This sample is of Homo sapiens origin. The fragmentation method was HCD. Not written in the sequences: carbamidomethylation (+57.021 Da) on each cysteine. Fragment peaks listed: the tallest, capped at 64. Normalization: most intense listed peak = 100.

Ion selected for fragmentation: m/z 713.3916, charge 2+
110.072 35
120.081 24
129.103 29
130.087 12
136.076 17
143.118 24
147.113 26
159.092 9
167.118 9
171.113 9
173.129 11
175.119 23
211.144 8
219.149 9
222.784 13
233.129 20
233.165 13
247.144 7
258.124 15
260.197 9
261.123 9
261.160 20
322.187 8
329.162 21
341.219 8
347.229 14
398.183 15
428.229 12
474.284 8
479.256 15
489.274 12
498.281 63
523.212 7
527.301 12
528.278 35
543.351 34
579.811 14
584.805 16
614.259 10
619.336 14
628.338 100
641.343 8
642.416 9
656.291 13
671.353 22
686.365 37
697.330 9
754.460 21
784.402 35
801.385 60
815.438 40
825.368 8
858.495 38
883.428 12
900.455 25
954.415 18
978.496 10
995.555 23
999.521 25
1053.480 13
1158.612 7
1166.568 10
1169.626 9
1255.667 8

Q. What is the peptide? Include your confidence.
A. {"GIPYHSEVPVSLK": "confident"}

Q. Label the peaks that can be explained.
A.
m/z 110.072: immonium H
m/z 129.103: y1-H2O
m/z 130.087: y1-NH3
m/z 136.076: immonium Y
m/z 143.118: a2
m/z 147.113: y1
m/z 171.113: b2
m/z 260.197: y2
m/z 347.229: y3
m/z 398.183: int(PYH)
m/z 489.274: y9-H2O 2+
m/z 498.281: y9 2+
m/z 543.351: y5
m/z 579.811: y10 2+
m/z 614.259: int(PYHSE)
m/z 619.336: y11-H2O 2+
m/z 628.338: y11 2+
m/z 642.416: y6
m/z 858.495: y8
m/z 883.428: b8
m/z 995.555: y9
m/z 1158.612: y10
m/z 1255.667: y11

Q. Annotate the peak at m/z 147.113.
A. m/z 147.113 is y1: the last residue (K), charge 1+.

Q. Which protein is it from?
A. Spectrin beta chain, non-erythrocytic 1 (SPTBN1, Q01082), residues 2246 to 2258.

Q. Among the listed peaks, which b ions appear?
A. b2 and b8.